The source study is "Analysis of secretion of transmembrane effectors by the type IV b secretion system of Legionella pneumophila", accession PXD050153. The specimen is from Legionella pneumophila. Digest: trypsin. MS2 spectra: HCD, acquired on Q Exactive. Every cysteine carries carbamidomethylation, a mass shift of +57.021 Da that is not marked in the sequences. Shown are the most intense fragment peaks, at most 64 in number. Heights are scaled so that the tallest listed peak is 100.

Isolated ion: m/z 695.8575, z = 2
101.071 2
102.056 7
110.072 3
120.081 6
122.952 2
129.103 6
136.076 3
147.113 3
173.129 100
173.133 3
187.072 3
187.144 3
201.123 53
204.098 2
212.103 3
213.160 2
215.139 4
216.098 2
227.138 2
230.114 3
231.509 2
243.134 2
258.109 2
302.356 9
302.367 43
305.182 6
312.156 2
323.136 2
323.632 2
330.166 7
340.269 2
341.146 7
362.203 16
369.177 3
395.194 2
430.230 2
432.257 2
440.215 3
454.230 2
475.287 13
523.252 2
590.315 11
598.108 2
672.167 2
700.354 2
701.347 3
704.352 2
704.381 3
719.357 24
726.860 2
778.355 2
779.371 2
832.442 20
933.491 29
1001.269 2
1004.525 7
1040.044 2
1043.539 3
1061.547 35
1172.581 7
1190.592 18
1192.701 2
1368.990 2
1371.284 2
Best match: SLEGATLEDLGSAK
Confidence: secure
Not ruled out: nothing close
PTMs: none; Chemical formula: C58H99N15O24; Calculated mass: 1389.6987 Da; Bonds covered: 11 of 13; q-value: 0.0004; Stretches of unproven order: S1-L2, S12-A13
Marked peaks:
101.071 2 ?
102.056 7 imm. E
110.072 3 ?
120.081 6 ?
122.952 2 ?
129.103 6 y1-H2O
136.076 3 ?
147.113 3 y1
173.129 100 a2
173.133 3 ?
187.072 3 internal EG
187.144 3 internal TL-CO
201.123 53 b2
204.098 2 ?
212.103 3 internal GAT-H2O
213.160 2 ?
215.139 4 internal TL
216.098 2 internal GSA
227.138 2 ?
230.114 3 internal GAT
231.509 2 ?
243.134 2 internal LE
258.109 2 internal EGA
302.356 9 ?
302.367 43 ?
305.182 6 y3
312.156 2 b3-H2O
323.136 2 ?
323.632 2 ?
330.166 7 b3
340.269 2 ?
341.146 7 ?
362.203 16 y4
369.177 3 b4-H2O
395.194 2 ?
430.230 2 ?
432.257 2 ?
440.215 3 b5-H2O
454.230 2 ?
475.287 13 y5
523.252 2 ?
590.315 11 y6
598.108 2 ?
672.167 2 ?
700.354 2 ?
701.347 3 y7-H2O
704.352 2 ?
704.381 3 ?
719.357 24 y7
726.860 2 ?
778.355 2 ?
779.371 2 ?
832.442 20 y8
933.491 29 y9
1001.269 2 ?
1004.525 7 y10
1040.044 2 ?
1043.539 3 y11-H2O
1061.547 35 y11
1172.581 7 y12-H2O
1190.592 18 y12
1192.701 2 ?
1368.990 2 ?
1371.284 2 ?